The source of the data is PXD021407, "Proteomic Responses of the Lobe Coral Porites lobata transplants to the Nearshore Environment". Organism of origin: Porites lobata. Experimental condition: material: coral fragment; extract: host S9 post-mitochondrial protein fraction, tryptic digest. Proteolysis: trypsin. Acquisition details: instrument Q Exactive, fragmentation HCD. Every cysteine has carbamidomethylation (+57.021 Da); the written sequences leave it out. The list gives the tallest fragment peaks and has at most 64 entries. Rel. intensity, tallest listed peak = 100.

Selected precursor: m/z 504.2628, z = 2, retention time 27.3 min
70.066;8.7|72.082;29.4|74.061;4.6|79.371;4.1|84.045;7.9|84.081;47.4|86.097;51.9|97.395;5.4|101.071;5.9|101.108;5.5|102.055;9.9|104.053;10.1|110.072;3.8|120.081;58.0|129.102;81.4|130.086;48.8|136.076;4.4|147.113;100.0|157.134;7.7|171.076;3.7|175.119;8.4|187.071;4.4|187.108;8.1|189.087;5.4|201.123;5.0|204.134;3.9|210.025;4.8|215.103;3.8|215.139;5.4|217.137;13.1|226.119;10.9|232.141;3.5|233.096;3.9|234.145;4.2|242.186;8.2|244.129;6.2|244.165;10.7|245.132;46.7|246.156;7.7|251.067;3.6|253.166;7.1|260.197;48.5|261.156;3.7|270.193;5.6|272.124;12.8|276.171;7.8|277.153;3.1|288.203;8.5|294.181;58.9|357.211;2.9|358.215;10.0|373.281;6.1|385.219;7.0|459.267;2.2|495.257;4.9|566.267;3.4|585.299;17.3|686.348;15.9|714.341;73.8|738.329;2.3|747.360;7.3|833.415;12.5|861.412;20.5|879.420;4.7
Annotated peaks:
| m/z | ion |
|---|---|
| 147.113 | y1 |
| 294.181 | y2 |
| 738.329 | y6 |
| 270.193 | b2 |
| 385.219 | b3 |
| 585.299 | b5 |
| 714.341 | b6 |
| 861.412 | b7 |
| 129.102 | y1-H2O |
| 130.086 | y1-NH3 |
| 276.171 | y2-H2O |
| 277.153 | y2-NH3 |
| 253.166 | b2-NH3 |
| 686.348 | a6 |
| 833.415 | a7 |
| 495.257 | p-H2O^2 |
| 187.071 | int(DA) |
| 84.045 | Imm-E-H2O |
| 84.081 | Imm-K-NH3 |
| 86.097 | Imm-L/I |
| 101.108 | Imm-K |
| 102.055 | Imm-E |
| 120.081 | Imm-F |
Call: IRDAEEFK
Reliability: 98%
PTMs: none
Molecular formula: C44H70N12O15
Precursor error: +2.7 ppm
Explained intensity: 64%
Bonds covered: 5 of 7
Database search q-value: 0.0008
Protein: Uncharacterized protein (PLOB_00033580, A0ABN8NZN7)
Species: Porites lobata
Neutral mass: 1006.511 Da